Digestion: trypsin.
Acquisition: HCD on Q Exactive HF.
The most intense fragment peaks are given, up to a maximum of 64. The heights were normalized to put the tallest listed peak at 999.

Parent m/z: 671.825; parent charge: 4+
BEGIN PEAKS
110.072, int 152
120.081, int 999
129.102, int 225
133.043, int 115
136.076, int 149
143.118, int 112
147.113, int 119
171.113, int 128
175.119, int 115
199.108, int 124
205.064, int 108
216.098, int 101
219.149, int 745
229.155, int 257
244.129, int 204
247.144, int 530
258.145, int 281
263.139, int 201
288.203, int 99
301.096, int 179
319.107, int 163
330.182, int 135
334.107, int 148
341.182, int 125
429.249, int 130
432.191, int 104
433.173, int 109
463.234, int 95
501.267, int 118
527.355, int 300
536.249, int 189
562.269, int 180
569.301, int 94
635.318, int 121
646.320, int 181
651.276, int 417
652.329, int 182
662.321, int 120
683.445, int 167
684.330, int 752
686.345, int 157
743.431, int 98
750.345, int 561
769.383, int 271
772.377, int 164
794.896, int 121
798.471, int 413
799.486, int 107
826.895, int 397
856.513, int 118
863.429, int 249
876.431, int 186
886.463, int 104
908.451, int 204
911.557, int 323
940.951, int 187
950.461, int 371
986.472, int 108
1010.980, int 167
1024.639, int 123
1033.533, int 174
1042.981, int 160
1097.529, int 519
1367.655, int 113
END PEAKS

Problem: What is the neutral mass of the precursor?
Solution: The value is 2683.271 Da, the product of (m/z − 1.00728) and 4.

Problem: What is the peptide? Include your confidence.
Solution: SGVSGIVGM[Oxidation]EVDGLPFHDVHAEM[Oxidation]IR (99%)

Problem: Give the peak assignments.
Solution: 110.072: imm H; 120.081: imm F; 175.119: y1; 244.129: b3; 258.145: int(SGI); 288.203: y2; 334.107: int(GM[Oxidation]E); 433.173: int(VGM[Oxidation]E); 501.267: b6; 562.269: y9^2; 635.318: y5; 652.329: y11-CH4SO^2; 684.330: y11^2; 769.383: y13^2; 772.377: y6; 794.896: y14-CH4SO^2; 826.895: y14^2; 876.431: y15^2; 940.951: y16^2; 986.472: y8; 1010.980: y18-CH4SO^2; 1042.981: y18^2; 1367.655: y11

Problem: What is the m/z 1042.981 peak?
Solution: The peak at m/z 1042.981 is the ion y18^2, which here means the last 18 residues (GMEVDGLPFHDVHAEMIR), charge 2+.

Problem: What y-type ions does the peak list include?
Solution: y1, y2, y5, y6, y8, y9, y11, y13, y14, y15, y16 and y18.